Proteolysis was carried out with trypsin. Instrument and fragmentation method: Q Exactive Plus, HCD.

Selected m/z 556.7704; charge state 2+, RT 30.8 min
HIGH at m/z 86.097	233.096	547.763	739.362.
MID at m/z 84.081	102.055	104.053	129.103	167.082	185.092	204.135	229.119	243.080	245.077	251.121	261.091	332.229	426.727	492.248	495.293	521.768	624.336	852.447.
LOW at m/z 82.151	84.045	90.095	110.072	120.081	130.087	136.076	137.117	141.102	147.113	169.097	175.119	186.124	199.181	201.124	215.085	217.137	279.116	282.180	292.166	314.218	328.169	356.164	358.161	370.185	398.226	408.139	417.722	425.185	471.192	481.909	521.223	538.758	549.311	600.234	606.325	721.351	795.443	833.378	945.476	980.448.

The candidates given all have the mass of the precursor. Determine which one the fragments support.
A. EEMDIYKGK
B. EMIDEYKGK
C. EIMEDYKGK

Option B. b and y ions that find a matching peak: 5 for A, 11 for B and 7 for C.

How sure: 99%
Labelled peaks:
| m/z | ion |
|---|---|
| 84.05 | Imm-E-H2O |
| 84.08 | Imm-K-NH3 |
| 86.10 | Imm-L/I |
| 102.06 | a1 |
| 104.05 | Imm-M |
| 129.10 | y1-H2O |
| 130.09 | y1-NH3 |
| 136.08 | Imm-Y |
| 147.11 | y1 |
| 186.12 | y2-H2O |
| 201.12 | ID-CO internal |
| 204.14 | y2 |
| 229.12 | ID internal |
| 233.10 | a2 |
| 243.08 | b2-H2O |
| 245.08 | DE internal |
| 261.09 | b2 |
| 292.17 | YK internal |
| 314.22 | y3-H2O |
| 332.23 | y3 |
| 356.16 | b3-H2O |
| 358.16 | IDE internal |
| 370.19 | y6^2+ |
| 408.14 | DEY internal |
| 417.72 | y7-H2O^2+ |
| 426.73 | y7^2+ |
| 471.19 | b4-H2O |
| 492.25 | y8^2+ |
| 495.29 | y4 |
| 521.22 | IDEY internal |
| 547.76 | prec-H2O^2+ |
| 600.23 | b5-H2O |
| 606.33 | y5-H2O |
| 624.34 | y5 |
| 721.35 | y6-H2O |
| 739.36 | y6 |
| 852.45 | y7 |